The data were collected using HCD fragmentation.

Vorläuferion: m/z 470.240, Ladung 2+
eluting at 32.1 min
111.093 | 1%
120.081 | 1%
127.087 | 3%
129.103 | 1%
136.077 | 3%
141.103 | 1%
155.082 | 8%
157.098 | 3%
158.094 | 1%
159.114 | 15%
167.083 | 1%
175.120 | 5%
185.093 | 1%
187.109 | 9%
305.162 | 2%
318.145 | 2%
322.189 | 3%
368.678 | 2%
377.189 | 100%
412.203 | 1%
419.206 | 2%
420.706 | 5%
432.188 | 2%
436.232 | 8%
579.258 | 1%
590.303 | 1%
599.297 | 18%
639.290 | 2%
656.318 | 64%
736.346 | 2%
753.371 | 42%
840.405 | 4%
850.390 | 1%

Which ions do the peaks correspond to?
175.120 is y1, 322.189 is y2, 436.232 is y3, 599.297 is y4, 656.318 is y5, 753.371 is y6, 377.189 is y6^2+, 840.405 is y7, 420.706 is y7^2+, 187.109 is b2, 158.094 is y1-NH3, 305.162 is y2-NH3, 419.206 is y3-NH3, 639.290 is y5-NH3, 736.346 is y6-NH3, 368.678 is y6-NH3^2+, 159.114 is a2, 127.087 is int PG-CO, 155.082 is int PG, 157.098 is int SP-CO, 167.083 is int SP-H2O, 185.093 is int SP, 318.145 is int PGY, 432.188 is int PGYN, 579.258 is int PGYNF, 120.081 is Imm-F, 136.077 is Imm-Y

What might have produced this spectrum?
VSPGYNFR [confident]

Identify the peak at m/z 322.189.
At m/z 322.189: y2, corresponding to the last 2 residues (FR), charge 1+.

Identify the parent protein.
P2X purinoceptor 3 (P2RX3, P56373), residues 274 to 281 (other genes whose proteins hold it: 1).

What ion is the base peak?
The peak at m/z 377.189 belongs to y6^2+, i.e. the last 6 residues (PGYNFR), charge 2+.